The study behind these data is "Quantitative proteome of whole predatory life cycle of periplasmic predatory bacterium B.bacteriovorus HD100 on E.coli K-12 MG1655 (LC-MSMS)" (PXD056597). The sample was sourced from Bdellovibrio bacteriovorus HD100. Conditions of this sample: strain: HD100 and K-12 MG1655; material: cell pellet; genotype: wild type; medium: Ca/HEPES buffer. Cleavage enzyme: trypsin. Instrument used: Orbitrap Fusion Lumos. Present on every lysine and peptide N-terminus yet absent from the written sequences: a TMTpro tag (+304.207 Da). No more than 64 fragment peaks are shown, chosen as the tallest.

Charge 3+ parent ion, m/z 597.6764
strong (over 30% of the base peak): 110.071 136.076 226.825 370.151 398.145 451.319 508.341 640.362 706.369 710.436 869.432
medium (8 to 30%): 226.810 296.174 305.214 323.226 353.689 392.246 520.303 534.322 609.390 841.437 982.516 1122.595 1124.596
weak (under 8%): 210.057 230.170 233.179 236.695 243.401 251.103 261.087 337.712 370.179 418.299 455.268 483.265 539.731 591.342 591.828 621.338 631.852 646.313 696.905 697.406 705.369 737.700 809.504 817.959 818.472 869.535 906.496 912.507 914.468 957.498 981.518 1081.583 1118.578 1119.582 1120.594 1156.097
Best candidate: SQADYLVTTGK, 99%
Molecular formula: C67[13C]14H133N15[15N]4O25 | Theoretical neutral mass: 1790.0071 Da | Precursor error: +0.1 ppm | Intensity explained: 47% | Backbone bonds with an ion: 10 of 10 | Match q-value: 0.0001 | Protein match: Tetraacyldisaccharide 4'-kinase (lpxK, Q6MMX4)
Peak annotations: y1 (451.319); y2 (508.341); y3 (609.390); y4 (710.436); y5 (809.504); b1 (392.246); b2 (520.303); b3 (591.342); b4 (706.369); b5 (869.432); b6 (982.516); b7 (1081.583); y7-H2O^2+ (534.322); a5 (841.437); imm. Y (136.076); cleaved tag (305.214)